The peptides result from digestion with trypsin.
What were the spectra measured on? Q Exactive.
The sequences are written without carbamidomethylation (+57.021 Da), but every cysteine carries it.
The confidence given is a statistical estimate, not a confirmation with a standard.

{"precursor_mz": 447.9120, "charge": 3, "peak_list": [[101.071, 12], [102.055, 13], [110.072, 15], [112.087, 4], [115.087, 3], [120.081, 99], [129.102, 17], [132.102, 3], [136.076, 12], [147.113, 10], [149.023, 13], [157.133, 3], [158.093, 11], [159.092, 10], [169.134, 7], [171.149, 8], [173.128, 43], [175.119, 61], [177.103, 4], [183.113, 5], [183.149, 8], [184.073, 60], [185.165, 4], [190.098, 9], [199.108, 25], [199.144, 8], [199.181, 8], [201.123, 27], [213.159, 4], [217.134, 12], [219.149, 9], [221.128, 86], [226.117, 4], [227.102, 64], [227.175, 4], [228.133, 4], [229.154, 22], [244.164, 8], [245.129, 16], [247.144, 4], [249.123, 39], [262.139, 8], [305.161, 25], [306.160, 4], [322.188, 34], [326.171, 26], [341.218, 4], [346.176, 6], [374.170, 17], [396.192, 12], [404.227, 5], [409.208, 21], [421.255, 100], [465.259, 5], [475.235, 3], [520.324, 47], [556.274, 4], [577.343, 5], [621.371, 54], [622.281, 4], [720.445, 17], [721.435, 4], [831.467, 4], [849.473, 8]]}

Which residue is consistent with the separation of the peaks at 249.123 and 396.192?
The two peaks differ by 147.069; this matches phenylalanine (F), residue mass 147.068.

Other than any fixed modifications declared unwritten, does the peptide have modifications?
No, nothing to report.

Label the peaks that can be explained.
175.119 -> y1 +R; 322.188 -> y2 +F; 421.255 -> y3 +V; 520.324 -> y4 +V; 621.371 -> y5 +T; 720.445 -> y6 +V; 249.123 -> b2 +TF; 396.192 -> b3 +F; 622.281 -> b5 +PE; 158.093 -> y1-NH3; 305.161 -> y2-NH3; 404.227 -> y3-NH3; 831.467 -> y7-H2O; 465.259 -> y8-NH3 2+; 475.235 -> b4-H2O; 221.128 -> a2; 171.149 -> internal VV-CO; 173.128 -> internal VT-CO; 183.113 -> internal VT-H2O; 199.108 -> internal PE-CO; 199.144 -> internal VV; 201.123 -> internal VT; 217.134 -> internal FP-CO; 219.149 -> internal VF-CO; 227.102 -> internal PE; 245.129 -> internal FP; 247.144 -> internal VF; 326.171 -> internal PEV; 374.170 -> internal FPE; 102.055 -> Imm-E; 112.087 -> Imm-R-NH3; 120.081 -> Imm-F

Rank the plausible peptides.
TFFPEVTVVFR
Confidence in the match: secure, 99%

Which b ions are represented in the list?
b2, b3 and b5.